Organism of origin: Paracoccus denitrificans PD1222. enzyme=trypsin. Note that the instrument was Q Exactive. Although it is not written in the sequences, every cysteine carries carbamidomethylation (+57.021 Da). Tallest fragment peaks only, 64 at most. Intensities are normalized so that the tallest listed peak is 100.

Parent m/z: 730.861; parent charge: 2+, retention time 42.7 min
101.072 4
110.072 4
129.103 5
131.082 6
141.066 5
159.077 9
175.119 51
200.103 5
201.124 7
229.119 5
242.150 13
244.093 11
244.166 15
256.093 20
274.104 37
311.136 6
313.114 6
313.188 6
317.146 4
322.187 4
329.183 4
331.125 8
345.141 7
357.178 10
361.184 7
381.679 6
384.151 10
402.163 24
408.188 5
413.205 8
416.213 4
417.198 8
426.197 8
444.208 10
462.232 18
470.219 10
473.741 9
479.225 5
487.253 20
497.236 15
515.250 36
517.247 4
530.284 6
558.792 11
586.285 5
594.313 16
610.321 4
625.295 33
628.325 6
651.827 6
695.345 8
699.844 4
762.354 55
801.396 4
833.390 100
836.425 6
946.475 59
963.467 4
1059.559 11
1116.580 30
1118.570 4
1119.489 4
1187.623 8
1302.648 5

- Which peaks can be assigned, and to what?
  175.119 -> y1 +R | 361.184 -> y3 +AD | 462.232 -> y4 +T | 625.295 -> y5 +Y | 762.354 -> y6 +H | 833.390 -> y7 +A | 417.198 -> y7^2 | 946.475 -> y8 +I | 473.741 -> y8^2 | 1059.559 -> y9 +L | 530.284 -> y9^2 | 1116.580 -> y10 +G | 558.792 -> y10^2 | 1187.623 -> y11 +A | 594.313 -> y11^2 | 1302.648 -> y12 +D | 651.827 -> y12^2 | 695.345 -> y13^2 +S | 159.077 -> b2 +AS | 274.104 -> b3 +D | 345.141 -> b4 +A | 402.163 -> b5 +G | 515.250 -> b6 +L | 628.325 -> b7 +I | 836.425 -> b9 +AH | 586.285 -> b12^2 +YTA | 141.066 -> b2-18 | 256.093 -> b3-18 | 384.151 -> b5-18 | 497.236 -> b6-18 | 610.321 -> b7-18 | 131.082 -> a2 | 317.146 -> a4 | 487.253 -> a6 | 242.150 -> int. AGL | 244.093 -> int. DAG | 322.187 -> int. IAH | 331.125 -> int. SDAG | 357.178 -> int. DAGL | 110.072 -> imm(H)

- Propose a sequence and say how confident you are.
  #1 ASDAGLIAHYTADR: near certain

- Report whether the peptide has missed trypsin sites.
  No site was missed.

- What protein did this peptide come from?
  GCN5-related N-acetyltransferase (Pden_4101, A1B9H3), residues 26 to 39.

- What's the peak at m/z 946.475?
  The peak at m/z 946.475 is assigned to y8, which represents the last 8 residues (IAHYTADR), charge 1+.

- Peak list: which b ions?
  b2, b3, b4, b5, b6, b7, b9 and b12.